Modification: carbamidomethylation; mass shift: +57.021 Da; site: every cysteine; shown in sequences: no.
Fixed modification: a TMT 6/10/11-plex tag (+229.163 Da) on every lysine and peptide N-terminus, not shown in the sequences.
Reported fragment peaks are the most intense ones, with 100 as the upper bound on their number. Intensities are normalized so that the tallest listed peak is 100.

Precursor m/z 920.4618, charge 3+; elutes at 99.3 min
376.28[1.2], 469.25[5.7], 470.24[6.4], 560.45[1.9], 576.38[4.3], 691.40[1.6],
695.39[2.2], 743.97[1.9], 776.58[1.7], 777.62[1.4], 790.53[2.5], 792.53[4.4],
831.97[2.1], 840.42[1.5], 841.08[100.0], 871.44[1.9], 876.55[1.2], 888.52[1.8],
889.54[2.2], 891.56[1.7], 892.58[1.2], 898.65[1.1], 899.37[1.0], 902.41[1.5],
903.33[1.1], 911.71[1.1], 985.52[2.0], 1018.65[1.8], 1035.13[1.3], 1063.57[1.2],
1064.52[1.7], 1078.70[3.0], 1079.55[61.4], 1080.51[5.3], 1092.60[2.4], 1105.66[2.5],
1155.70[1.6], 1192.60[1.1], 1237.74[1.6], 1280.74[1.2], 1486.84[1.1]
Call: GGSTGGGGGFDPPPAYHEVVDAEK
Chance of being right: 0.99
Modified residues: only the fixed ones; Calculated monoisotopic mass: 2758.3604 Da; Matched intensity: 78%; Cleavages seen: 6 of 23; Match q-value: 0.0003; Organism: Homo sapiens; Neutral mass: 2758.364 Da; Order taken from the database: G1-D11, A15-E18, V20-D21, A22-K24
Labelled peaks: y3 at 576.38 | y10++ at 695.39 | y5 at 790.53 | y12++ at 792.53 | y13-H2O++ at 831.97 | y13++ at 841.08 | y6 at 889.54 | b11 at 1079.55 | b11 M+1 at 1080.51 | b21++ at 1092.60 | y20-H2O++ at 1105.66

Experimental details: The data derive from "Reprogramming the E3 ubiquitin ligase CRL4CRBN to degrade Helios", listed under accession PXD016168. The sample material stems from Homo sapiens. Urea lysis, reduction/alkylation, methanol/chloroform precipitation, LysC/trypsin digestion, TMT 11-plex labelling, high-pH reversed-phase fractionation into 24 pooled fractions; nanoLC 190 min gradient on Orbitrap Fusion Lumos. Sample details: run type: fraction series; strain: Jurkat; material: cells; health: T-cell acute lymphoblastic leukemia cell line; time: 4 hours; tmt channels: vehicle (DMSO) x3, ALV1 1 µM, ALV2 1 µM; fraction: 13. The sample was digested using trypsin. How were the spectra acquired? On Orbitrap Fusion Lumos, using CID. MS2 resolution: low (0.5 m/z tolerance).